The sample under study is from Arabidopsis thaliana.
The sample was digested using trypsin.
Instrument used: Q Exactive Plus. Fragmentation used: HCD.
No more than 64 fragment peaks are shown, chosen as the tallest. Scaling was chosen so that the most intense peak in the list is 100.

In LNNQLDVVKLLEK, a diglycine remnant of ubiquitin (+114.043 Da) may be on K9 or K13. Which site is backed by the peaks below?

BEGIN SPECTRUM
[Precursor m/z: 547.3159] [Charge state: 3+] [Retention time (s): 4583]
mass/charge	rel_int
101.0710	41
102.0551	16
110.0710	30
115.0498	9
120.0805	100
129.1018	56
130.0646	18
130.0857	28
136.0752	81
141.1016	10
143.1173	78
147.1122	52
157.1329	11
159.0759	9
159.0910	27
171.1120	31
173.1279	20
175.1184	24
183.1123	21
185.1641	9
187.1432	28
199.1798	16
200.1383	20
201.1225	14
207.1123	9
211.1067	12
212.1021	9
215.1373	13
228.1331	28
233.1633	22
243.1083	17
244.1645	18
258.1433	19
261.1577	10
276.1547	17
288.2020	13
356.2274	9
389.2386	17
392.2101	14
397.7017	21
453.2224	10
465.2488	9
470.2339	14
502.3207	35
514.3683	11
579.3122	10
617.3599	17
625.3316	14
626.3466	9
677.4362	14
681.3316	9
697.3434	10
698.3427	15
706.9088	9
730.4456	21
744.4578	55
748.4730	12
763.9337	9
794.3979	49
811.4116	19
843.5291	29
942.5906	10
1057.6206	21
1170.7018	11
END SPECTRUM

The modified residue is K9: LNNQLDVVK[GG]LLEK. Placement on K9 fits y_1 at 147.1122, y_2 at 276.1547 and y_4 at 502.3207; placement on K13 does not.

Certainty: 0.99
Ion assignments:
101.0710	Imm-Q
102.0551	Imm-E
129.1018	y_1-18
130.0857	y_1-17
147.1122	y_1
200.1383	a_2
211.1067	b_2-17
228.1331	b_2
258.1433	y_2-18
276.1547	y_2
389.2386	y_3
470.2339	b_4
502.3207	y_4
626.3466	b_10^2
698.3427	b_6
706.9088	y_11^2
744.4578	y_5
763.9337	y_12^2
843.5291	y_6
942.5906	y_7
1057.6206	y_8
1170.7018	y_9